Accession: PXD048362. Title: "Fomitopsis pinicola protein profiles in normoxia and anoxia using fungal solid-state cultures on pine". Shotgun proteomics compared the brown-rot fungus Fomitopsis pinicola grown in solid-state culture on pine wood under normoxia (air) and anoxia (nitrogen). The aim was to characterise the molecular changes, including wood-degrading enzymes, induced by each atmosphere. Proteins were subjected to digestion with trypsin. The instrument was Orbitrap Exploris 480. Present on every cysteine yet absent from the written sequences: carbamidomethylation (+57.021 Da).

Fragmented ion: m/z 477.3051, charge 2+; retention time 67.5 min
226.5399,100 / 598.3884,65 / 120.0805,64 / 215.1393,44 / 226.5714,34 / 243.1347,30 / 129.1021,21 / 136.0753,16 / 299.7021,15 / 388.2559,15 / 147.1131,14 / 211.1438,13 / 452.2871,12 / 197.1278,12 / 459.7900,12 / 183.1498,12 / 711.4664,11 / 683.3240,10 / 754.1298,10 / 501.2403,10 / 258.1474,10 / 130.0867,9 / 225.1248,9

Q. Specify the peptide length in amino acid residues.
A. 8 residues long.

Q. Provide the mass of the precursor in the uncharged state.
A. 952.596 Da, the result of (m/z minus 1.00728) times 2.

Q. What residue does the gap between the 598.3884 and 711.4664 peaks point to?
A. Difference 113.0780, in line with leucine or isoleucine (L/I) (residue mass 113.0841).

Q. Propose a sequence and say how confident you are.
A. ELIPLLQK
Match probability: 98%

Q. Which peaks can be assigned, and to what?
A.
129.1021,y(1)-H2O
130.0867,y(1)-NH3
147.1131,y(1)
183.1498,internal IP-CO
211.1438,internal IP
215.1393,a(2)
225.1248,b(2)-H2O
243.1347,b(2)
258.1474,y(2)-NH3
299.7021,y(5)²⁺
388.2559,y(3)
452.2871,internal PLLQ
598.3884,y(5)
711.4664,y(6)

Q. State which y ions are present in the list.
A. y1, y3, y5 and y6.

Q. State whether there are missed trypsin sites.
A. None were missed.